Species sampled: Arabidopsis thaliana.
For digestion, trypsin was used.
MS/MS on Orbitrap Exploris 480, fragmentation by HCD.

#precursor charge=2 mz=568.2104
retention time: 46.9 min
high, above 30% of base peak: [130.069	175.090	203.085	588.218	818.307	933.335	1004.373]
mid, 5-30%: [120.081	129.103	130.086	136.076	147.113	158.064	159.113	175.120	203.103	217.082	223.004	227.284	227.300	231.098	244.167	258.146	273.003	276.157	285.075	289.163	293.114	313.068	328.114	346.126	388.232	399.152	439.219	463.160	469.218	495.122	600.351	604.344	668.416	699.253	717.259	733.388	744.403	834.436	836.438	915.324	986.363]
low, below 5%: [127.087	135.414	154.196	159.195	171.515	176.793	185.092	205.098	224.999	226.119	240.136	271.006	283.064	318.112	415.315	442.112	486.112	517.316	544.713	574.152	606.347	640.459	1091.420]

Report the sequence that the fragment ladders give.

Precursor m/z 568.2104 at 2+ works out to 1134.406 Da neutral mass.

We read the y series from the C-terminus, starting from water plus a proton (19.018):
y1 147.113: +128.095 = K
y2 276.157: +129.044 = E
y3 439.219: +163.062 = Y
y4 588.218: +148.999 = C(+45.99)
y5 717.259: +129.041 = E
y6 818.307: +101.048 = T
y7 933.335: +115.028 = D
y8 1004.373: +71.038 = A
Last y ion to MH+: 131.04 = M

b ladder from the N-terminus, baseline proton = 1.007:
b2 203.085: +202.078 = a gap consistent with A + M, or D + S, or T + T
b3 318.112: +115.027 = D

The matching sequence is MADTEC[Methylthio]YEK, which has a calculated mass of 1134.403 Da.

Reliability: very strong
Ions assigned: y1 at 147.11; y2 at 276.16; y3 at 439.22; y4 at 588.22; y5 at 717.26; y6 at 818.31; y7 at 933.34; y8 at 1004.37; b2 at 203.09; b3 at 318.11; y1-18 at 129.10; y1-17 at 130.09; y2-18 at 258.15; y5-18 at 699.25; y7-18 at 915.32; y8-18 at 986.36; a2 at 175.09; int. TE-28 at 203.10; int. DT at 217.08; int. TE at 231.10; int. C[Methylthio]Y-28 at 285.08; int. YE at 293.11; int. C[Methylthio]Y at 313.07; int. DTE-18 at 328.11; int. DTE at 346.13; int. EC[Methylthio]Y at 442.11; int. DTEC[Methylthio] at 495.12; immonium Y at 136.08